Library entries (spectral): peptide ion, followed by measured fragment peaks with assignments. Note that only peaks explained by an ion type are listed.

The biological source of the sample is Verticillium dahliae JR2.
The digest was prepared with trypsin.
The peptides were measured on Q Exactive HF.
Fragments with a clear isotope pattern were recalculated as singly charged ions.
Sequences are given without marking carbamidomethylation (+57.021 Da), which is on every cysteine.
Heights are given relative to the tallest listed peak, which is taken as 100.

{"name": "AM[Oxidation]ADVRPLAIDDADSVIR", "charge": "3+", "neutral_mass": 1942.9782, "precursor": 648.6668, "mzs": [155.082, 157.134, 158.093, 175.119, 183.149, 185.128, 201.123, 211.144, 219.080, 226.118, 229.118, 231.062, 271.177, 282.181, 288.203, 290.116, 442.241, 474.304, 589.334, 660.370, 775.395, 827.943, 863.456, 870.459, 877.486, 890.419, 913.499, 941.486, 1003.508, 1074.537, 1284.681, 1539.848], "intensities": [25, 5, 3, 32, 4, 3, 5, 4, 32, 4, 3, 4, 10, 4, 5, 5, 4, 67, 32, 47, 46, 14, 64, 9, 12, 88, 4, 34, 17, 4, 23, 100], "ann": ["b2-CH4SO", "int(LA-CO)", "y1-NH3", "y1", "int(PL-CO)", "int(LA)", "int(ID-CO)", "int(PL)", "b2", "b3-CH4SO", "int(ID)", "int(DD)", "y2-NH3", "int(PLA)", "y2", "b3", "int(ADVR)", "y4", "y5", "y6", "y7", "y15++", "y16++", "b8", "b9-CH4SO", "y8", "a9", "b9", "y9", "y10", "y12", "y14"]}
Chance of being right: 0.99

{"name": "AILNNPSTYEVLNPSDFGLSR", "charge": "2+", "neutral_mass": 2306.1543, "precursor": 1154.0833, "mzs": [175.120, 185.129, 227.176, 228.133, 229.093, 262.151, 268.129, 286.142, 298.211, 341.220, 342.177, 375.236, 412.257, 432.260, 509.273, 526.297, 578.249, 579.327, 606.324, 676.332, 677.315, 693.352, 694.355, 781.383, 790.391, 860.424, 861.414, 878.438, 939.452, 957.466, 974.489, 975.459, 992.482, 1086.515, 1087.552, 1088.520, 1103.542, 1105.562, 1202.612, 1204.629, 1298.664, 1315.660, 1316.639, 1333.679, 1496.737, 1597.794, 1684.798, 1763.859, 1764.836, 1781.875, 1895.910, 2009.936], "intensities": [4, 11, 1, 7, 6, 4, 3, 1, 6, 1, 9, 1, 3, 8, 9, 9, 4, 37, 2, 1, 6, 1, 4, 4, 3, 1, 6, 100, 1, 1, 3, 4, 51, 2, 1, 1, 2, 45, 2, 30, 1, 3, 1, 27, 33, 13, 17, 3, 4, 57, 9, 6], "ann": ["y1", "b2", "int(IL)", "int(LN)", "int(NN)", "y2", "int(PST-H2O)", "int(PST)", "b3", "int(ILN)", "int(LNN)", "y3", "b4", "y4", "b5-NH3", "b5", "int(PSTYE)", "y5", "b6-NH3", "y6-H2O", "y6-NH3", "b7-NH3", "y6", "y7", "y14-H2O++", "y8-H2O", "y8-NH3", "y8", "y17-H2O++", "b9-NH3", "b9", "y9-NH3", "y9", "b10-NH3", "y10-H2O", "y10-NH3", "b10", "y10", "b11", "y11", "b12-NH3", "y12-H2O", "y12-NH3", "y12", "y13", "y14", "y15", "y16-H2O", "y16-NH3", "y16", "y17", "y18"]}
Chance of being right: 0.99

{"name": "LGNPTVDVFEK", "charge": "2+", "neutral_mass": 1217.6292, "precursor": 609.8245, "mzs": [86.097, 87.056, 102.055, 120.081, 129.103, 130.086, 143.118, 147.113, 171.113, 199.108, 258.144, 277.118, 285.157, 413.202, 415.221, 423.224, 467.748, 522.289, 637.319, 736.384, 837.434, 916.483, 934.488], "intensities": [100, 49, 6, 36, 55, 13, 28, 34, 56, 8, 9, 8, 28, 25, 5, 45, 31, 22, 33, 29, 35, 6, 99], "ann": ["immonium L/I", "immonium N", "immonium E", "immonium F", "y1-H2O", "y1-NH3", "a2", "y1", "b2", "int(PT)", "y2-H2O", "int(FE)", "b3", "int(PTVD)", "int(TVDV)", "y3", "y8++", "y4", "y5", "y6", "y7", "y8-H2O", "y8"]}
Chance of being right: 0.99

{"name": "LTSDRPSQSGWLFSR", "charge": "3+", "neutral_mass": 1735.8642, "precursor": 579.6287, "mzs": [120.081, 158.092, 159.091, 175.119, 187.144, 197.129, 215.139, 245.126, 262.151, 359.166, 392.193, 409.220, 460.215, 505.276, 522.306, 708.383, 753.364, 765.400, 852.432, 885.443, 1067.528, 1164.573, 1320.673, 1435.712, 1522.743, 1623.788], "intensities": [20, 5, 15, 20, 27, 3, 14, 3, 7, 6, 6, 12, 2, 2, 23, 5, 4, 12, 17, 2, 2, 25, 16, 5, 100, 62], "ann": ["immonium F", "y1-NH3", "immonium W", "y1", "a2", "b2-H2O", "b2", "y2-NH3", "y2", "int(SDR)", "y3-NH3", "y3", "int(TSDR)", "y4-NH3", "y4", "y5", "y13-NH3++", "y6", "y7", "b8", "y9", "y10", "y11", "y12", "y13", "y14"]}
Chance of being right: 0.99

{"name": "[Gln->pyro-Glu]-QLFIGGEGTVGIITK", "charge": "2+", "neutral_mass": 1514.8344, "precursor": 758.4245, "mzs": [120.081, 129.103, 130.086, 147.113, 215.139, 233.166, 244.094, 248.161, 261.161, 284.196, 344.197, 361.244, 372.191, 457.281, 485.278, 531.351, 542.299, 630.424, 788.493, 974.547, 1013.578, 1031.575], "intensities": [100, 12, 3, 5, 4, 19, 4, 22, 5, 4, 5, 18, 29, 18, 5, 25, 4, 6, 21, 17, 5, 89], "ann": ["immonium F", "y1-H2O", "y1-NH3", "y1", "int(IT)", "int(LF-CO)", "int(GGE)", "y2", "int(LF)", "int(GII)", "a3", "y3", "b3", "a4", "b4", "y5", "b5", "y6", "y8", "y10", "y11-H2O", "y11"]}
Chance of being right: 0.99